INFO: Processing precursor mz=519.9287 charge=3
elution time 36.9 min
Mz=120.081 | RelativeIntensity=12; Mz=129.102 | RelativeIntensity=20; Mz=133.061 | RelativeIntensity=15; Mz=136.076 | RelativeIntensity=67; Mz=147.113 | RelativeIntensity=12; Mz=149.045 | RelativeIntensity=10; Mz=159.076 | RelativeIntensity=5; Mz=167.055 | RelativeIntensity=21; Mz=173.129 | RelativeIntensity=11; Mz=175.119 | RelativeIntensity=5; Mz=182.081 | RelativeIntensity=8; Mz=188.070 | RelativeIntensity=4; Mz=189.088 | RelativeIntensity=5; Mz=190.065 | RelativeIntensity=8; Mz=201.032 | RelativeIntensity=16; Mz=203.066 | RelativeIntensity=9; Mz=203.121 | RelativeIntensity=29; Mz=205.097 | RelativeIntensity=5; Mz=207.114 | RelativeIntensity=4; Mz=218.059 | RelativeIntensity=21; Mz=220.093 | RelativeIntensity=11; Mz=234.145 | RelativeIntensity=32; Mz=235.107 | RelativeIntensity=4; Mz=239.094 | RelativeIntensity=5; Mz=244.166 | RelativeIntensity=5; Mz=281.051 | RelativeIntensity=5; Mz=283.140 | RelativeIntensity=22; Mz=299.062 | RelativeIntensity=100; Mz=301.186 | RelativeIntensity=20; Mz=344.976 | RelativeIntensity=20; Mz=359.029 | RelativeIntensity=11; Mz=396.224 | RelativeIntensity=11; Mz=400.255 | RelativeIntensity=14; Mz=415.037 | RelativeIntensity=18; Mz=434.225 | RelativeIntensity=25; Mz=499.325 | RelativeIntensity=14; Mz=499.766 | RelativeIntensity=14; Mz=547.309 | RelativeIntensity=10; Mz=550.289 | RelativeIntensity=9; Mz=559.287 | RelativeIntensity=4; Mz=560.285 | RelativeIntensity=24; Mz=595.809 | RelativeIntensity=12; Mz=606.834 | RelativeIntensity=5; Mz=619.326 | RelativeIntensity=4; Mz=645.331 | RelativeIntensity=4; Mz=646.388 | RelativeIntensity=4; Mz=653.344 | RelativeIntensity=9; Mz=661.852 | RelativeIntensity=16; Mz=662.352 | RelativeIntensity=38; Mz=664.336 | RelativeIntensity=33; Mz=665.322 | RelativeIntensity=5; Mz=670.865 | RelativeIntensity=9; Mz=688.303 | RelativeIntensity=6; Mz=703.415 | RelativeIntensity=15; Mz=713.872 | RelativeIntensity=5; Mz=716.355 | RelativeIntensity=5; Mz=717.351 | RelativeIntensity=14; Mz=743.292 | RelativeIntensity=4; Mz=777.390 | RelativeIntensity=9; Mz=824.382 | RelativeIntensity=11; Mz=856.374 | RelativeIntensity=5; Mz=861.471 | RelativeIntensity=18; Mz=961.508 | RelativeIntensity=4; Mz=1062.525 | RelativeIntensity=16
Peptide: GC(cam)QLTHSNLIAESK
Certainty: 99%
Alternative assignments: none close
Modifications: carbamidomethylation on C2 | Elemental formula: C64H108N20O23S | Theoretical neutral mass: 1556.7617 Da | Matched intensity: 26% | Backbone bonds with an ion: 9 of 13 | Measured neutral mass: 1556.764 Da
Marked peaks: y1-H2O+ 129.102, y1+ 147.113, a2+ 190.065, b2+ 218.059, y2+ 234.145, y4+ 434.225, y9++ 499.766, y5+ 547.309, y10++ 550.289, y11++ 606.834, y12-H2O++ 661.852, y12-NH3++ 662.352, y12++ 670.865, y8+ 861.471

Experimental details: The digestion used trypsin. Instrument = Q Exactive; fragmentation = HCD.